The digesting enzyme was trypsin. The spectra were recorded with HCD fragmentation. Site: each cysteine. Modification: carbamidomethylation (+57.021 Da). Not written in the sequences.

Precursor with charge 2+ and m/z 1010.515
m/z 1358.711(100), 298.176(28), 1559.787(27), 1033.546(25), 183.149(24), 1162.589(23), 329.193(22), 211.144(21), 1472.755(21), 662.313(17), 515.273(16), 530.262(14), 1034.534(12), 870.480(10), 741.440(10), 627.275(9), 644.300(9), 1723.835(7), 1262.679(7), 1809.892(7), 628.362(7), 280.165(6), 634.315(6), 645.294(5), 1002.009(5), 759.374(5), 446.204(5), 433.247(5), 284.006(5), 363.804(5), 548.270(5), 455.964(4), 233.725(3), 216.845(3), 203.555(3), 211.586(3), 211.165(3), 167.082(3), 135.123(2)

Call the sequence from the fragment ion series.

The neutral mass of the precursor (m/z 1010.515, 2+) is 2019.015 Da.

Beginning at water plus a proton (19.018), read the y ions from the C-terminus:
y? 329.193: +310.175 = a stretch that the mass alone does not identify
y? 515.273: +186.080 = W
y? 628.362: +113.089 = L/I
y? 741.440: +113.078 = L/I
y? 870.480: +129.040 = E
y? 1033.546: +163.066 = Y
y? 1162.589: +129.043 = E
y? 1358.711: +196.122 = a gap that could be P + V
y? 1472.755: +114.044 = N
y? 1559.787: +87.032 = S
y? 1809.892: +250.105 = a gap that could be S + Y
Difference between MH+ and the last y ion: 210.13 = a gap that could be L/I + P

b series, reading in from the N-terminus, initial value a proton (1.007):
b2 211.144: +210.137 = a gap that could be L/I + P
b3 298.176: +87.032 = S
b5 548.270: +250.094 = a gap that could be S + Y
b6 662.313: +114.043 = N
b7 759.374: +97.061 = P

b 298.176 plus y 1559.787 differs from the neutral mass plus two protons by 163.07 = Y
b 759.374 plus y 1162.589 differs from the neutral mass plus two protons by 99.07 = V

Together the steps give (210.137 Da)SYSNPVEYELLW(310.175 Da), with each open stretch written as its mass. L is written for L/I.

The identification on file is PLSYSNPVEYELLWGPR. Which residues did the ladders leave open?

210.137 Da is PL, whose residues add up to 210.137.
310.175 Da is GPR, whose residues add up to 310.175.
Whole peptide: calculated 2019.010 Da, measured 2019.015.

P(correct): 0.99
Labelled peaks: {"329.193": "y3", "515.273": "y4", "628.362": "y5", "741.440": "y6", "870.480": "y7", "1033.546": "y8", "1162.589": "y9", "1358.711": "y11", "1472.755": "y12", "1559.787": "y13", "1809.892": "y15", "211.144": "b2", "298.176": "b3", "548.270": "b5", "662.313": "b6", "759.374": "b7", "280.165": "b3-18", "530.262": "b5-18", "644.300": "b6-18", "645.294": "b6-17", "183.149": "a2", "634.315": "a6", "1002.009": "precursor-17^2"}